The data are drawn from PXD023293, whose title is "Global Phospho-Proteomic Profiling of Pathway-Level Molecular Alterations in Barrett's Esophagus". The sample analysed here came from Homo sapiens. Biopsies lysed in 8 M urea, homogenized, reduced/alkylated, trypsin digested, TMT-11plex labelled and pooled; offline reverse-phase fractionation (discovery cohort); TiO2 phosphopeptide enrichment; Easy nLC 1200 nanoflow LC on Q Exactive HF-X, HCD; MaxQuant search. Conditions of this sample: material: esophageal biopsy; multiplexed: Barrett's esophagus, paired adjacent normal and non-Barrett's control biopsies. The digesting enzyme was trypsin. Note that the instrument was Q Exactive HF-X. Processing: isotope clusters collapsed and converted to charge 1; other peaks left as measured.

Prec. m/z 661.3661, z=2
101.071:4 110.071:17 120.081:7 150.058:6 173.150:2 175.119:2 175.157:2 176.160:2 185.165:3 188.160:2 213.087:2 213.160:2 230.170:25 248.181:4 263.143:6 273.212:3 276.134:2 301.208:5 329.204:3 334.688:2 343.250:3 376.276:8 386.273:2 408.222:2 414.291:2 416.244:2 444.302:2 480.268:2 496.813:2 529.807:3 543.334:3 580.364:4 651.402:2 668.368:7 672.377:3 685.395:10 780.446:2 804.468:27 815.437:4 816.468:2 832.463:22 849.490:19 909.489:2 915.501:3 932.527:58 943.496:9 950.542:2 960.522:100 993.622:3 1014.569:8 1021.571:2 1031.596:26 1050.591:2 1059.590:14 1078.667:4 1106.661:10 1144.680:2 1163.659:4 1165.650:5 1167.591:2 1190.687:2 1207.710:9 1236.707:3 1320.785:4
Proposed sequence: (+229.16)-RGQNFQVLM [0.99]
PTMs: a TMT 6/10/11-plex tag on the N-terminus; Chemical formula: C55[13C]4H97N16[15N]O15S; Monoisotopic mass: 1320.7175 Da; Precursor error: +0.1 ppm; Matched intensity: 66%; Backbone bonds with an ion: 6 of 8; Measured neutral mass: 1320.718 Da; Peptide ends: one end was not made by the enzyme; Order not shown by the fragments: G2-N4
Annotated peaks: y1 = 150.06, y2 = 263.14, b1 = 386.27, b4 = 685.40, b5 = 832.46, b6 = 960.52, b7 = 1059.59, b4-NH3 = 668.37, b4-NH3++ = 334.69, b5-NH3 = 815.44, b5-NH3++ = 408.22, b6-NH3 = 943.50, a5 = 804.47, a6 = 932.53, a7 = 1031.60, imm. Q = 101.07, imm. F = 120.08, cleaved tag = 230.17